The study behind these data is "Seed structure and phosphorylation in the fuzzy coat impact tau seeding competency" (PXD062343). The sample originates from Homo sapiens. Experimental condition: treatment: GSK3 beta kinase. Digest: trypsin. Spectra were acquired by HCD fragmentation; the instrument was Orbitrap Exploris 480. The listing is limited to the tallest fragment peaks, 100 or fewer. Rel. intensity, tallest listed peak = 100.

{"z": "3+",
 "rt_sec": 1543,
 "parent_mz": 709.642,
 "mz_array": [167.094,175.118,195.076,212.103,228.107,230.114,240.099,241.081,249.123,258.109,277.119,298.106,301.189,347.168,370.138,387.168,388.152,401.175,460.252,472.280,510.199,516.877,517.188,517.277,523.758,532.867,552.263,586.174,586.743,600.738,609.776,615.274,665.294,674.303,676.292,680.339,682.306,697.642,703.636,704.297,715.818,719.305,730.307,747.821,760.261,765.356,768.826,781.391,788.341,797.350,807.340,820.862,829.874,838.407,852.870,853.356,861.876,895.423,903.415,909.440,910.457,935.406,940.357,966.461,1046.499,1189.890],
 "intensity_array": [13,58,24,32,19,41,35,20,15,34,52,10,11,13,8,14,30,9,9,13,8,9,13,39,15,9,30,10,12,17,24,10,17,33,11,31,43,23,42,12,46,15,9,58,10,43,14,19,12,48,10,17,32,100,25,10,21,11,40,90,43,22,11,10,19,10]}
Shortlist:
1) QEFEVM[Oxidation]ED[Carbamidomethyl]HAGTYGLGDR, probability 0.70
2) QEFEVM[Oxidation]E[Carbamidomethyl]DHAGTYGLGDR, probability 0.10
3) QEFEVM[Oxidation]EDH[Carbamidomethyl]AGTYGLGDR, probability 0.10
Too few site-determining ions to place the modification firmly.
Source protein: Microtubule-associated protein tau (MAPT, P10636); Location: 6-23; Organism: Homo sapiens
Peak labels for the leading candidate:
y8 838.407
y9 909.440
y1 175.118
y13²⁺ 747.821
internal-EF 277.119
y14²⁺ 797.350
y13-CH4SO²⁺ 715.818
y14-CH4SO²⁺ 765.356
p-H2O³⁺ 703.636
a2 230.114
y16-CH4SO²⁺ 903.415
y5 517.277
b2-H2O 240.099
b2 258.109
y12²⁺ 674.303
y15-CH4SO²⁺ 829.874
y6 680.339
b3-NH3 388.152
y15-H2O²⁺ 852.870
y11²⁺ 609.776
y16²⁺ 935.406
y15²⁺ 861.876
b2-NH3 241.081
y7 781.391
y10 1046.499
b9-H2O²⁺ 600.738
y12-H2O²⁺ 665.294
y10²⁺ 523.758
internal-EF-CO 249.123
b3-H2O 387.168
b4-NH3 517.188
y3 347.168
y14-H2O²⁺ 788.341
y15-NH3²⁺ 853.356
b5-H2O 615.274
y4 460.252
internal-ED[Carbamidomethyl]HA 510.199